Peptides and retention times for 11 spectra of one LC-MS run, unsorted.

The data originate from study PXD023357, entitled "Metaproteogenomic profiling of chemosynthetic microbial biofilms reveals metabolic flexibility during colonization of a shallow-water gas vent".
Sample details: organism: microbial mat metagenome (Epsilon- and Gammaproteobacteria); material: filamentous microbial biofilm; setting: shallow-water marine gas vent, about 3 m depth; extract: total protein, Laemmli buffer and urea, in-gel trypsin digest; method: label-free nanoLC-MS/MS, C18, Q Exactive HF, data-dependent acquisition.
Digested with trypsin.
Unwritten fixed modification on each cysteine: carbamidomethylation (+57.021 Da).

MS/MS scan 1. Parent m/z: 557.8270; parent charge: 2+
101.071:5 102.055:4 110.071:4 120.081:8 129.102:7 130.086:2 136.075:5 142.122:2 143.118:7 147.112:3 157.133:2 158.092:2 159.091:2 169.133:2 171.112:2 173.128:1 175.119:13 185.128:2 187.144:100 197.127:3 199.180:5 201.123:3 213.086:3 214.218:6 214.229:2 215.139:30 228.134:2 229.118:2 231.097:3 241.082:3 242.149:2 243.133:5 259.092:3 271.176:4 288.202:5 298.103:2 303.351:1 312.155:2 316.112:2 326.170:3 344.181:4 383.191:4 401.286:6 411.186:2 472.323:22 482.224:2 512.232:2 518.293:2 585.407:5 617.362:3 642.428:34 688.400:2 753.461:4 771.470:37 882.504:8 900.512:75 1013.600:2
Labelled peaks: 102.06 immonium E, 143.12 internal-GI-CO, 157.13 internal-IA-CO, 158.09 y1-NH3+, 171.11 internal-GI, 175.12 y1+, 185.13 internal-IA, 187.14 a2+, 197.13 b2-H2O+, 215.14 b2+, 231.10 internal-EE-CO, 241.08 internal-EE-H2O, 242.15 internal-GIA, 243.13 internal-LE, 259.09 internal-EE, 271.18 y2-NH3+, 288.20 y2+, 298.10 internal-EEG-H2O, 316.11 internal-EEG, 326.17 b3-H2O+, 344.18 b3+, 401.29 y3+, 472.32 y4+, 512.23 b5-H2O+, 585.41 y5+, 642.43 y6+, 753.46 y7-H2O+, 771.47 y7+, 882.50 y8-H2O+, 900.51 y8+, 1013.60 y9+
Assignment: TLEEGIALLR
Estimated confidence: very high
RT (min): 125.7

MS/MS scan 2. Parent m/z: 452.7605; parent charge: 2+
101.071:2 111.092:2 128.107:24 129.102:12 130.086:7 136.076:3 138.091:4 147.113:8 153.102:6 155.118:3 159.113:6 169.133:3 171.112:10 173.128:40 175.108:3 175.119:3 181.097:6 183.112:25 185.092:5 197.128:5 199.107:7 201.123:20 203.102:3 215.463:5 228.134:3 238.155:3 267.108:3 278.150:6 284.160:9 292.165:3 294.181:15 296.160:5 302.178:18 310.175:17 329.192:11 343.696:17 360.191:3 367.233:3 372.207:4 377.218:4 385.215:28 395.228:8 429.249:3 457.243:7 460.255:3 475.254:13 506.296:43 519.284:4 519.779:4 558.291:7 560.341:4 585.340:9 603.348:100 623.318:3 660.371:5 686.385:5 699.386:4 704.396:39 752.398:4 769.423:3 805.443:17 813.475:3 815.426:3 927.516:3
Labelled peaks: 129.10 y1-H2O+, 130.09 y1-NH3+, 136.08 immonium Y, 147.11 y1+, 169.13 internal-PV-CO, 171.11 internal-TP-CO, 173.13 a2+, 175.11 internal-TT-CO, 181.10 internal-TP-H2O, 183.11 b2-H2O+, 185.09 internal-TT-H2O, 197.13 internal-PV, 199.11 internal-TP, 201.12 b2+, 203.10 internal-TT, 278.15 internal-TPP-H2O, 284.16 b3-H2O+, 292.17 y2-H2O+, 294.18 internal-PPV, 296.16 internal-TPP, 302.18 y5++, 310.18 y2+, 343.70 y6-H2O++, 360.19 internal-PVY, 395.23 internal-TPPV, 457.24 internal-PPVY, 506.30 y4+, 603.35 y5+, 686.39 y6-H2O+, 704.40 y6+, 805.44 y7+
Assignment: VTTPPVYK
Estimated confidence: very high
RT (min): 53.4

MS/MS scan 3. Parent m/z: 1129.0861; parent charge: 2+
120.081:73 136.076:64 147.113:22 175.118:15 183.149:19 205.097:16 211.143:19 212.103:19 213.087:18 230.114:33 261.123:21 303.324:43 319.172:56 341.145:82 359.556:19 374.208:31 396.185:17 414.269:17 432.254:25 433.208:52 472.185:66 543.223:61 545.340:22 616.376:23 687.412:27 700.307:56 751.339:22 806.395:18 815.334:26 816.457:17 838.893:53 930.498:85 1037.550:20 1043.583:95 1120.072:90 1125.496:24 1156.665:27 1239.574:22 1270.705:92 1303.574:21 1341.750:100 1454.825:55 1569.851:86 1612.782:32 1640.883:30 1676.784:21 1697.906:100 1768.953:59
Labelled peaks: 175.12 y1+, 212.10 b2-H2O+, 213.09 b2-NH3+, 230.11 b2+, 319.17 y3+, 341.15 b4-NH3+, 432.25 y4+, 472.19 b5-NH3+, 543.22 b6-NH3+, 545.34 y5+, 616.38 y6+, 687.41 y7+, 816.46 y8+, 930.50 y9+, 1043.58 y10+, 1120.07 parent-H2O++, 1156.67 y11+, 1270.71 y12+, 1341.75 y13+, 1454.83 y14+, 1569.85 y15+, 1640.88 y16+, 1697.91 y17+, 1768.95 y18+
Assignment: QTAGMAGADLANIINEAALLSGR
Estimated confidence: very high
RT (min): 160.0

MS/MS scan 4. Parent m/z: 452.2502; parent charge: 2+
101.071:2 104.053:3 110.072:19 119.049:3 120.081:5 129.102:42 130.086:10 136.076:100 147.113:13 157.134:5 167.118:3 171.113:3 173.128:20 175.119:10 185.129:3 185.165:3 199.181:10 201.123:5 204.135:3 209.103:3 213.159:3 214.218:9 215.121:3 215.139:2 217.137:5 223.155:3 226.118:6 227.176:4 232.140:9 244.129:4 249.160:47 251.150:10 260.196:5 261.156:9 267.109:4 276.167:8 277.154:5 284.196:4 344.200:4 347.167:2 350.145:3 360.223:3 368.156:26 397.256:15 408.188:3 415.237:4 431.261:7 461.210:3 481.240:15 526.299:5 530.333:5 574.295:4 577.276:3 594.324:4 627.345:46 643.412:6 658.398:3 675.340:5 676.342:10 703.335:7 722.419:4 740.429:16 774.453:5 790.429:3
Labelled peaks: 110.07 immonium H, 129.10 y1-H2O+, 130.09 y1-NH3+, 136.08 immonium Y, 147.11 y1+, 215.14 internal-LT, 223.16 internal-HL-CO, 249.16 a2+, 251.15 internal-HL, 260.20 y2+, 267.11 internal-EH, 277.15 b2+, 350.15 internal-TEH-H2O, 368.16 internal-TEH, 397.26 y3+, 481.24 internal-LTEH, 526.30 y4+, 627.35 y5+, 722.42 y6-H2O+, 740.43 y6+
Assignment: YLTEHLK
Estimated confidence: very high
RT (min): 46.8

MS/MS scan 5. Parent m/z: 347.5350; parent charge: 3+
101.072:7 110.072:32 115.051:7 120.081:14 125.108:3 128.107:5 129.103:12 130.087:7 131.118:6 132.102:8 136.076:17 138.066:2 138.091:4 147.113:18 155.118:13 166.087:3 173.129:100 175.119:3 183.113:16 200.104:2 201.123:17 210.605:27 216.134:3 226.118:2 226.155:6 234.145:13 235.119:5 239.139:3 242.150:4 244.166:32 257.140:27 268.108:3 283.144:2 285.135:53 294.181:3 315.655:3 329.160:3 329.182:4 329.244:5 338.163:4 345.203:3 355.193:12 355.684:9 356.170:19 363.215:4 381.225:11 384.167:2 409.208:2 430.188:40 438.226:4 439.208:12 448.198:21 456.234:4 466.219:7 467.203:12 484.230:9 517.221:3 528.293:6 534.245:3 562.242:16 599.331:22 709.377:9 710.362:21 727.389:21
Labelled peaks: 101.07 immonium Q, 110.07 immonium H, 120.08 immonium F, 129.10 y1-H2O+, 130.09 y1-NH3+, 147.11 y1+, 173.13 a2+, 183.11 b2-H2O+, 200.10 internal-QA, 201.12 b2+, 226.16 y2-H2O+, 235.12 internal-HP, 242.15 internal-IQ, 244.17 y2+, 257.14 internal-FH-CO, 285.14 internal-FH, 329.18 internal-SIQ, 355.68 y6-NH3++, 356.17 internal-AFH, 363.22 y3-H2O+, 381.23 y3+, 484.23 internal-QAFH, 528.29 y4+, 599.33 y5+, 710.36 y6-NH3+, 727.39 y6+
Assignment: LSIQAFHPK
Estimated confidence: very high
RT (min): 79.2

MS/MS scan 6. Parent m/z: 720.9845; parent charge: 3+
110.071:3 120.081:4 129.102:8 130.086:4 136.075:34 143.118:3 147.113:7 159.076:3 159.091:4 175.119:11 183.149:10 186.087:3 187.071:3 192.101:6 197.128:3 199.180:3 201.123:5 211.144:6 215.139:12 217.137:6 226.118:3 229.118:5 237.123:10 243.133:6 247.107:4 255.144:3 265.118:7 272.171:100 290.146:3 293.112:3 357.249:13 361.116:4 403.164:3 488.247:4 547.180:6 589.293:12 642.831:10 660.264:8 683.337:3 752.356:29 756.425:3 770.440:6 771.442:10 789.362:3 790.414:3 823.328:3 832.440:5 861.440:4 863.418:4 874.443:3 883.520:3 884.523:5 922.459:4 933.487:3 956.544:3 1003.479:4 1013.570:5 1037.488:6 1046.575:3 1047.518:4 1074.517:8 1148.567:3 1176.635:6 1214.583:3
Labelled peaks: 136.08 immonium Y, 159.08 a2+, 175.12 y1+, 187.07 b2+, 215.14 internal-EI-CO, 237.12 internal-YT-CO, 243.13 internal-EI, 247.11 internal-YT-H2O, 255.14 y2-NH3+, 265.12 internal-YT, 272.17 y2+, 361.12 internal-ACE, 403.16 internal-CEI, 488.25 y4+, 547.18 b5+, 589.29 y5+, 660.26 b6+, 752.36 y6+, 823.33 b7+, 922.46 y8+, 1037.49 y9+
Assignment: ADACEIYSDVDGIYTTDPR
Estimated confidence: very high
RT (min): 123.2

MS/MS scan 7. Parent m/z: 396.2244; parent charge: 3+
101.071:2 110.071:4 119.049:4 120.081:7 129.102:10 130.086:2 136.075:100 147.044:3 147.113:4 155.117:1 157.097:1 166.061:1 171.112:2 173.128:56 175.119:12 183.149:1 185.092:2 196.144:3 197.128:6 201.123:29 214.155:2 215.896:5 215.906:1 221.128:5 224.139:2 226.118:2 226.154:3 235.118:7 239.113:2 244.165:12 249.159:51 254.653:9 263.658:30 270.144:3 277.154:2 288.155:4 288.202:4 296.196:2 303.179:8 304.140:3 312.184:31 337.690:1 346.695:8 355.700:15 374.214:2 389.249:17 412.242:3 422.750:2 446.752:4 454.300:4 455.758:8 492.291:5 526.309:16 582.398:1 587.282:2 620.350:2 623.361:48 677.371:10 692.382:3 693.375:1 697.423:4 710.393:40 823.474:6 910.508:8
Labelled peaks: 110.07 immonium H, 136.08 immonium Y, 157.10 internal-SP-CO, 173.13 internal-IS-CO, 175.12 y1+, 185.09 internal-SP, 201.12 internal-IS, 235.12 internal-PH, 239.11 internal-HT, 249.16 a2+, 254.65 y4-H2O++, 263.66 y4++, 270.14 internal-SLS-H2O, 277.15 b2+, 288.16 internal-SLS, 288.20 y2+, 303.18 y5-H2O++, 312.18 y5++, 346.70 y6-H2O++, 355.70 y6++, 389.25 y3+, 412.24 y7++, 446.75 y8-H2O++, 455.76 y8++, 526.31 y4+, 623.36 y5+, 692.38 y6-H2O+, 710.39 y6+, 823.47 y7+, 910.51 y8+
Assignment: YISLSPHTIR
Estimated confidence: very high
RT (min): 76.2

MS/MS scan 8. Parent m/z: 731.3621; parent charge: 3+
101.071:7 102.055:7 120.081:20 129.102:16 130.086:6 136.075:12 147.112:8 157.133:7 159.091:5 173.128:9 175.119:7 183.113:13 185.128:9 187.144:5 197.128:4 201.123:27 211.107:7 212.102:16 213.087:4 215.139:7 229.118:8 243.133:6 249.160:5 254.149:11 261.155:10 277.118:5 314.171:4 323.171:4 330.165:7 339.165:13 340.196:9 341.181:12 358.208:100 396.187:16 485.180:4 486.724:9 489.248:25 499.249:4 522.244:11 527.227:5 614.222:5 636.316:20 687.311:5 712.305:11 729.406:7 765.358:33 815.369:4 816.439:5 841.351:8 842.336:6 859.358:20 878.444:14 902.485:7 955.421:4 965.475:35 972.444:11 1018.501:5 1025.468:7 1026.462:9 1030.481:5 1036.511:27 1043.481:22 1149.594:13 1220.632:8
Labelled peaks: 101.07 immonium Q, 102.06 a1+, 120.08 immonium F, 129.10 y1-H2O+, 130.09 y1-NH3+, 147.11 y1+, 157.13 internal-LA-CO, 185.13 internal-LA, 201.12 a2+, 211.11 b2-H2O+, 212.10 internal-PN, 215.14 internal-EL-CO, 229.12 b2+, 243.13 internal-EL, 261.16 y2+, 277.12 internal-EF, 314.17 internal-AEL, 330.17 internal-SLE, 339.17 b3-H2O+, 340.20 y3-H2O+, 341.18 y3-NH3+, 358.21 y3+, 396.19 b4-H2O+, 489.25 y4+, 527.23 b5-H2O+, 636.32 y5+, 712.31 b7-H2O+, 765.36 y6+, 841.35 b8-H2O+, 842.34 b8-NH3+, 859.36 b8+, 878.44 y7+, 955.42 b9-NH3+, 965.48 y8+, 972.44 b9+, 1018.50 y9-H2O+, 1025.47 b10-H2O+, 1026.46 b10-NH3+, 1036.51 y9+, 1043.48 b10+, 1149.59 y10+, 1220.63 y11+
Assignment: EVQGMNAELALASLEFMPNK
Estimated confidence: very high
RT (min): 151.3

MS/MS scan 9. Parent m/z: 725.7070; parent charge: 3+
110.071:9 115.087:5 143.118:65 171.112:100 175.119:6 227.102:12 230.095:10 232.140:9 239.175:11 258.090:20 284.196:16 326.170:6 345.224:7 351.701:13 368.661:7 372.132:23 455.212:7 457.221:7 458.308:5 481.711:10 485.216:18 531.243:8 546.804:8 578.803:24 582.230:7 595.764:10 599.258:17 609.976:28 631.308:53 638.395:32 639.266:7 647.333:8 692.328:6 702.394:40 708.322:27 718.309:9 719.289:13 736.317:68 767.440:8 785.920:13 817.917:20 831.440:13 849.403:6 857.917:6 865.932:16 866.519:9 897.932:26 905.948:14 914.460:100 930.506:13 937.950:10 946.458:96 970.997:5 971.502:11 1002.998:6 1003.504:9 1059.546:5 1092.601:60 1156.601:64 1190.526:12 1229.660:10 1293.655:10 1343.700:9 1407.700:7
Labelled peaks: 110.07 immonium H, 143.12 a2+, 171.11 b2+, 175.12 y1+, 227.10 internal-PE, 230.10 internal-PC-CO, 232.14 y2+, 258.09 internal-PC, 284.20 b3+, 326.17 internal-PEV, 345.22 y3+, 351.70 y6++, 372.13 internal-PCN, 455.21 internal-PEVE, 458.31 y4+, 485.22 internal-IPCN, 546.80 y10-CH4SO++, 578.80 y10++, 599.26 internal-PCNIN, 631.31 y16+++, 638.40 y6-CH4SO+, 647.33 y11++, 702.39 y6+, 736.32 internal-PCNINH, 767.44 y7-CH4SO+, 785.92 y14-CH4SO++, 817.92 y14++, 831.44 y7+, 865.93 y15-CH4SO++, 897.93 y15++, 914.46 y16-CH4SO++, 930.51 y8+, 937.95 y16-NH3++, 946.46 y16++, 971.00 y17-CH4SO++, 971.50 y17-CH4SO++ iso1, 1003.00 y17++, 1003.50 y17++ iso1, 1059.55 y9+, 1092.60 y10-CH4SO+, 1156.60 y10+, 1229.66 y11-CH4SO+, 1293.66 y11+, 1343.70 y12-CH4SO+, 1407.70 y12+
Assignment: AVIPCNINHPEVEPM(+15.99)IIGR
Estimated confidence: very high
RT (min): 117.2

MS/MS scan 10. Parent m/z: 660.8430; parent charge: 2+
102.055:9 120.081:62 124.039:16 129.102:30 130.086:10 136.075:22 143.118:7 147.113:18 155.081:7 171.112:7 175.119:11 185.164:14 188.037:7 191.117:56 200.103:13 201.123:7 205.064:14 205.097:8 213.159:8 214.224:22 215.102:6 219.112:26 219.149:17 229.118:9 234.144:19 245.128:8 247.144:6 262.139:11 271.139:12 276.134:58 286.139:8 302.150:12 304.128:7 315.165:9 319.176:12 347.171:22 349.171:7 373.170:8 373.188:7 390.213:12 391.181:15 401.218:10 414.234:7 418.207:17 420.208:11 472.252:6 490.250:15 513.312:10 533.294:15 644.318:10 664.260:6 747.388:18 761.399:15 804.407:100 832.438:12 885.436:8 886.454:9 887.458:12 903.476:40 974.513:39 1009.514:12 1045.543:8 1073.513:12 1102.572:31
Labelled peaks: 102.06 immonium E, 120.08 immonium F, 129.10 y1-H2O+, 130.09 y1-NH3+, 143.12 internal-AV-CO, 147.11 y1+, 171.11 internal-AV, 185.16 internal-LV-CO, 191.12 a2+, 200.10 internal-GAA, 201.12 internal-SL, 205.10 internal-FG, 213.16 internal-LV, 219.11 b2+, 229.12 internal-VE, 262.14 y2+, 276.13 b3+, 315.17 internal-GGSL, 319.18 a4+, 347.17 b4+, 373.17 y3-H2O+, 390.21 a5+, 391.18 y3+, 418.21 b5+, 490.25 y4+, 747.39 y7+, 804.41 y8+, 886.45 y9-NH3+, 903.48 y9+, 974.51 y10+, 1045.54 y11+, 1102.57 y12+
Assignment: AFGAAVGGSLVEDK
Estimated confidence: very high
RT (min): 94.1

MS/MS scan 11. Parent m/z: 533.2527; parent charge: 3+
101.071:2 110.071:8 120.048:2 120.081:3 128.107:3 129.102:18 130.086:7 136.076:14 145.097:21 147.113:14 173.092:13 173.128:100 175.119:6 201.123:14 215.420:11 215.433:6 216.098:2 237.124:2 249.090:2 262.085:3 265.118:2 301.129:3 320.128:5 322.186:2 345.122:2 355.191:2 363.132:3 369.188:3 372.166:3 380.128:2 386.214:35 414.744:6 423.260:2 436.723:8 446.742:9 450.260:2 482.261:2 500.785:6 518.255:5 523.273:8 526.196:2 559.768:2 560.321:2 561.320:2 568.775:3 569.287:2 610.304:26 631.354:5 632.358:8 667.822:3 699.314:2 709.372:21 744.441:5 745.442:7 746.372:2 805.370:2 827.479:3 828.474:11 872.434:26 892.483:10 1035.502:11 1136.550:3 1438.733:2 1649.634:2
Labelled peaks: 110.07 immonium H, 136.08 immonium Y, 173.13 a2+, 175.12 y1+, 201.12 b2+, 237.12 internal-TY-CO, 249.09 internal-M(+15.99)T, 262.09 internal-GGM(+15.99), 265.12 internal-TY, 355.19 y7++, 363.13 internal-GGM(+15.99)T, 369.19 y4-NH3+, 386.21 y4+, 436.72 y8++, 518.26 y9++, 523.27 y5+, 559.77 y10-H2O++, 568.78 y10++, 610.30 y6+, 699.31 y13++, 709.37 y7+, 872.43 y8+, 1035.50 y9+, 1136.55 y10+
Assignment: SIGGM(+15.99)TYYVSHPGGR
Estimated confidence: very high
RT (min): 58.8